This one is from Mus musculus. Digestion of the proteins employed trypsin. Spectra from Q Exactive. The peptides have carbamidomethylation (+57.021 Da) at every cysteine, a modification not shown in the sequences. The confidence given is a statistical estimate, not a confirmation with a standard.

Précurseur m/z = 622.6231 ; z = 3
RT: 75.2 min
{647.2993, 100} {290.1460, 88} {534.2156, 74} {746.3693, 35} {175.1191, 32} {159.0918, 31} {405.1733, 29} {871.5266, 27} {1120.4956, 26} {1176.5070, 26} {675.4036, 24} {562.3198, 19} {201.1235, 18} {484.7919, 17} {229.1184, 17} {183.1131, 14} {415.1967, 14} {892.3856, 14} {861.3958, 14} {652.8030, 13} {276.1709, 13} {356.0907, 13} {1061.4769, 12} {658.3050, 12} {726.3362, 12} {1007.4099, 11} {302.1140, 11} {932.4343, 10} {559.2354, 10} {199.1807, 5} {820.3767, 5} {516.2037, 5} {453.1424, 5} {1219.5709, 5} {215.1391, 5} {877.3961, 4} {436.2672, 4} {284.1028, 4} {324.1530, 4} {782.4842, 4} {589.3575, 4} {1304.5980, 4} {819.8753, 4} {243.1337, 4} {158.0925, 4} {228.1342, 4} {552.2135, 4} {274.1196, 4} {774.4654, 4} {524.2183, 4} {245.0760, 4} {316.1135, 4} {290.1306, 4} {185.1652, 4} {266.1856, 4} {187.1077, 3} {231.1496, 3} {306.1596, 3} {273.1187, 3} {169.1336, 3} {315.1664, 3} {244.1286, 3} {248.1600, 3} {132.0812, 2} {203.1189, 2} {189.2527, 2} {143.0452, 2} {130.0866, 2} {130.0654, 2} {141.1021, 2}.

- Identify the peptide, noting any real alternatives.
  IDWFKDEADVLEDDR
How sure: high, 99%
Could also be: none found

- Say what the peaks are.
  * 175.1191 = y1 +R
* 290.1460 = y2 +D
* 405.1733 = y3 +D
* 534.2156 = y4 +E
* 647.2993 = y5 +L
* 324.1530 = y5++
* 746.3693 = y6 +V
* 861.3958 = y7 +D
* 932.4343 = y8 +A
* 1061.4769 = y9 +E
* 1176.5070 = y10 +D
* 1304.5980 = y11 +K
* 652.8030 = y11++
* 726.3362 = y12++ +F
* 229.1184 = b2 +ID
* 415.1967 = b3 +W
* 1120.4956 = b9
* 1219.5709 = b10 +V
* 158.0925 = y1-NH3
* 273.1187 = y2-NH3
* 516.2037 = y4-H2O
* 201.1235 = a2
* 215.1391 = LE-CO internal
* 243.1337 = LE internal
* 244.1286 = KD internal
* 245.0760 = DE internal
* 274.1196 = DW-CO internal
* 276.1709 = FK internal
* 302.1140 = DW internal
* 316.1135 = DEA internal
* 159.0918 = imm W

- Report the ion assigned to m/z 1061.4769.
  The signal at m/z 1061.4769 corresponds to y9, namely the last 9 residues (EADVLEDDR), charge 1+.

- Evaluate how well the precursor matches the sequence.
  With a calculated m/z of 622.6233, the error comes to -0.2 ppm.